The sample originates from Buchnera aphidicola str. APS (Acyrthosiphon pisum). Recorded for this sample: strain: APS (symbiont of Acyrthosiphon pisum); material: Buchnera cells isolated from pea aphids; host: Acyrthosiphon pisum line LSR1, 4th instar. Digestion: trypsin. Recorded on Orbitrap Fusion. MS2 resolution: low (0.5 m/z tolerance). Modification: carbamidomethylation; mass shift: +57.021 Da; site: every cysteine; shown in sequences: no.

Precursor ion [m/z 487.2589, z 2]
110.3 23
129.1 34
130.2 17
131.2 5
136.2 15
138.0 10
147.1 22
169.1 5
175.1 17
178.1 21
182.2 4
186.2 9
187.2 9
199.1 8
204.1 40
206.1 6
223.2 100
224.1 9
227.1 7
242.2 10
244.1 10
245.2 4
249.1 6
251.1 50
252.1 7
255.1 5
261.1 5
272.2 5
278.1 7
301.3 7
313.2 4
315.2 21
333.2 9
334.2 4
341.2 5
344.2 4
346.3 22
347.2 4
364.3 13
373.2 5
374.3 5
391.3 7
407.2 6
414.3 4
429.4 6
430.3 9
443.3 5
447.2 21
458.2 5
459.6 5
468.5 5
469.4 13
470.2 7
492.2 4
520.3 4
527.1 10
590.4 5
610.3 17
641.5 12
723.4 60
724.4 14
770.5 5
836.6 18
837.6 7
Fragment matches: 129.1 [y1-H2O], 136.2 [Imm-Y], 147.1 [y1], 186.2 [y2-H2O], 187.2 [y2-NH3], 204.1 [y2], 223.2 [a2], 251.1 [b2], 315.2 [y3-H2O], 333.2 [y3], 346.3 [b3-H2O], 364.3 [b3], 447.2 [y4], 610.3 [y5], 723.4 [y6], 724.4 [y6 iso1], 770.5 [b6], 836.6 [y7], 837.6 [y7 iso1]
Putative IDs:
  HILYNEGK	0.99
Modified residues: none; Mass error: +0.4 ppm; Explained intensity: 59%; Bonds covered: 7 of 7; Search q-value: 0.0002; Measured neutral mass: 972.503 Da